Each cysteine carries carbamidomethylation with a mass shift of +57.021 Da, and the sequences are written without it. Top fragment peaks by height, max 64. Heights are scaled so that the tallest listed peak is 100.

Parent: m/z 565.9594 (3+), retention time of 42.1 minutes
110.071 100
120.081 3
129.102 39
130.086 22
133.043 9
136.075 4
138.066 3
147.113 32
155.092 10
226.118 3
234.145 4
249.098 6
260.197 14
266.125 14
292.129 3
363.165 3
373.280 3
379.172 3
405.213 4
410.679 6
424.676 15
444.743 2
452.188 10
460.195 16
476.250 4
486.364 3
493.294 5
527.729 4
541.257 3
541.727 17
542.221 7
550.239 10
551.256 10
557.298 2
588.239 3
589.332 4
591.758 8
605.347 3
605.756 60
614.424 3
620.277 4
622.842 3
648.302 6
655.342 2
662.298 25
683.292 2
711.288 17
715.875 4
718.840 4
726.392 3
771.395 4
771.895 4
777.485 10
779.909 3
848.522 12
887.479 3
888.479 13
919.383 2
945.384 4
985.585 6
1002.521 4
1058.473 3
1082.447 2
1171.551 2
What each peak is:
* 147.113 = y1 +K
* 260.197 = y2 +I
* 373.280 = y3 +L
* 486.364 = y4 +L
* 614.424 = y5 +Q
* 777.485 = y6 +Y
* 848.522 = y7 +A
* 985.585 = y8 +H
* 493.294 = y8(2+)
* 622.842 = y10(2+) +VC
* 715.875 = y12(2+) +AD
* 779.909 = y13(2+) +Q
* 266.125 = b2 +HQ
* 452.188 = b4 +AD
* 551.256 = b5 +V
* 711.288 = b6 +C
* 424.676 = b7(2+) +H
* 919.383 = b8 +A
* 460.195 = b8(2+)
* 1082.447 = b9 +Y
* 541.727 = b9(2+)
* 605.756 = b10(2+) +Q
* 662.298 = b11(2+) +L
* 718.840 = b12(2+) +L
* 129.102 = y1-18
* 130.086 = y1-17
* 771.395 = y13-17(2+)
* 249.098 = b2-17
* 683.292 = a6
* 292.129 = internal YQ
* 363.165 = internal AYQ
* 405.213 = internal YQL
* 476.250 = internal AYQL
* 110.071 = imm. H
* 133.043 = imm. C(cam)
* 136.075 = imm. Y
* 771.895 = y13-17(2+) M+1
Possible sequences:
1. HQADVCHAYQLLIK [99%]
PTMs: only the fixed ones
Error: +0.1 ppm
Share of listed intensity explained: 80%
Neutral mass: 1694.856 Da

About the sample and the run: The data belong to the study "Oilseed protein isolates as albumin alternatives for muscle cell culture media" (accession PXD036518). Recorded for this sample: organism: Glycine max; material: soybean protein isolate; extract: alkaline extraction, acid precipitation, soluble at pH 7.2, ultrafiltration 3 kDa. Protein cleavage by trypsin. MS/MS on Orbitrap Exploris 480, fragmentation by HCD.